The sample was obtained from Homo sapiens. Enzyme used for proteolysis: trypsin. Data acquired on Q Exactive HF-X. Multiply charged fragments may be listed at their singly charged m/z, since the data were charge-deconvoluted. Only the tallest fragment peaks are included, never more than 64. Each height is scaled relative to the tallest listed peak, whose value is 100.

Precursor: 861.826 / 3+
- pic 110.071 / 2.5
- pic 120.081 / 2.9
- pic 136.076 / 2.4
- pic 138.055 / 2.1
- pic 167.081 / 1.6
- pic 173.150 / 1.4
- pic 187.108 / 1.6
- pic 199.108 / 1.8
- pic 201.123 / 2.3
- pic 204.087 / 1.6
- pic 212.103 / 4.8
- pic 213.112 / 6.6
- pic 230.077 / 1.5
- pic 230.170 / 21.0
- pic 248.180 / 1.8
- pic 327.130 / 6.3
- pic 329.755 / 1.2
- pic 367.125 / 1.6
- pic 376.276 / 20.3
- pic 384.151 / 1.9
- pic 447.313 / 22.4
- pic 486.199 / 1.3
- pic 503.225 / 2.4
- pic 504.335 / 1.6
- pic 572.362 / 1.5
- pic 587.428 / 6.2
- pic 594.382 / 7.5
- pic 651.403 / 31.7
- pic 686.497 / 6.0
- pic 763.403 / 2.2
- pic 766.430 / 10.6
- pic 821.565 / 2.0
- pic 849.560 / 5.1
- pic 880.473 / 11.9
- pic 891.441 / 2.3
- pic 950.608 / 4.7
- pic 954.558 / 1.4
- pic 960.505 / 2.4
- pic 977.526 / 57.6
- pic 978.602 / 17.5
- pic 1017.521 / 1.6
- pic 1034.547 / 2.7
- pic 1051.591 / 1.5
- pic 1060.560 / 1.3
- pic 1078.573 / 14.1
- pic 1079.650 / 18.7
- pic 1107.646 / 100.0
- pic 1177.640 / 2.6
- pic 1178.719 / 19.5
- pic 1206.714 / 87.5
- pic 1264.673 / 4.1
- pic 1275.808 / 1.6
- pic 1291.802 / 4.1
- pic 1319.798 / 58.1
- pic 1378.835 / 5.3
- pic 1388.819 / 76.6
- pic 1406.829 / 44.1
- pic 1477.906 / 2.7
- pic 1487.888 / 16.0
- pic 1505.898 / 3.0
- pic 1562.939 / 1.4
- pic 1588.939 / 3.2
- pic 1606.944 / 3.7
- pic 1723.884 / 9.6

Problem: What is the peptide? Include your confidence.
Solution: [TMT6plex]-K[TMT6plex]VYEEVLSVTPNDGFAK[TMT6plex] - high

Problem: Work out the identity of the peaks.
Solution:
* 376.276 = y1
* 447.313 = y2
* 594.382 = y3
* 651.403 = y4
* 766.430 = y5
* 880.473 = y6
* 977.526 = y7
* 1078.573 = y8
* 1177.640 = y9
* 1264.673 = y10
* 587.428 = b1
* 686.497 = b2
* 849.560 = b3
* 978.602 = b4
* 1107.646 = b5
* 1206.714 = b6
* 1319.798 = b7
* 1406.829 = b8
* 1505.898 = b9
* 1606.944 = b10
* 960.505 = y7-NH3
* 1060.560 = y8-H2O
* 1388.819 = b8-H2O
* 1487.888 = b9-H2O
* 1588.939 = b10-H2O
* 821.565 = a3
* 950.608 = a4
* 1079.650 = a5
* 1178.719 = a6
* 1291.802 = a7
* 1378.835 = a8
* 1477.906 = a9
* 187.108 = int. SV
* 199.108 = int. TP
* 201.123 = int. LS
* 212.103 = int. PN
* 230.077 = int. ND
* 327.130 = int. PND
* 384.151 = int. PNDG
* 120.081 = imm(F)
* 136.076 = imm(Y)
* 230.170 = cleaved tag

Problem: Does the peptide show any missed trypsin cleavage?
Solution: It contains 1, located after K1.

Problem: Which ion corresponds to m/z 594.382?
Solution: Ion y3 is the peak at m/z 594.382: the last 3 residues (FAK), charge 1+.